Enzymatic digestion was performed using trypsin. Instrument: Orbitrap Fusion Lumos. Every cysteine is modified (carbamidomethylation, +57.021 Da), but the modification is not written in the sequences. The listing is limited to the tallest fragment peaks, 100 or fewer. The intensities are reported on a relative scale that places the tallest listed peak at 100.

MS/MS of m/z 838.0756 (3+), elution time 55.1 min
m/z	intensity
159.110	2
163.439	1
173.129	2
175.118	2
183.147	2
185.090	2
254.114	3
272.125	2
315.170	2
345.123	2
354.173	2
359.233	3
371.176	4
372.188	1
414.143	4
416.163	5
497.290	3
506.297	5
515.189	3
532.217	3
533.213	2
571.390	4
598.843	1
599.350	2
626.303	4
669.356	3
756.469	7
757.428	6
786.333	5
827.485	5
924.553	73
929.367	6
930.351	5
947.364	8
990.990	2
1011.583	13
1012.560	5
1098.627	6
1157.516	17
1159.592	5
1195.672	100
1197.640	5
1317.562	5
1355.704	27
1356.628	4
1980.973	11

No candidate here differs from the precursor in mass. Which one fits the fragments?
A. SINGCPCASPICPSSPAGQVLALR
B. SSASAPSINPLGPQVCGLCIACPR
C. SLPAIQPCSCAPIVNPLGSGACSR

It's A: SINGCPCASPICPSSPAGQVLALR.

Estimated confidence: 0.99
Fragment annotation: {"a2": 173.129, "y1": 175.118, "SP internal": 185.090, "PSS-H2O internal": 254.114, "PSS internal": 272.125, "b3": 315.170, "CPS internal": 345.123, "b4-H2O": 354.173, "b4": 372.188, "y10-H2O 2+": 497.290, "y10 2+": 506.297, "b5-NH3": 515.189, "b5": 532.217, "y5": 571.390, "y13-H2O 2+": 669.356, "y7": 756.469, "y9": 924.553, "b9-H2O": 929.367, "b9-NH3": 930.351, "b9": 947.364, "y19 2+": 990.990, "y10": 1011.583, "y11": 1098.627, "b11": 1157.516, "y12": 1195.672, "b12": 1317.562, "y13": 1355.704, "y19": 1980.973}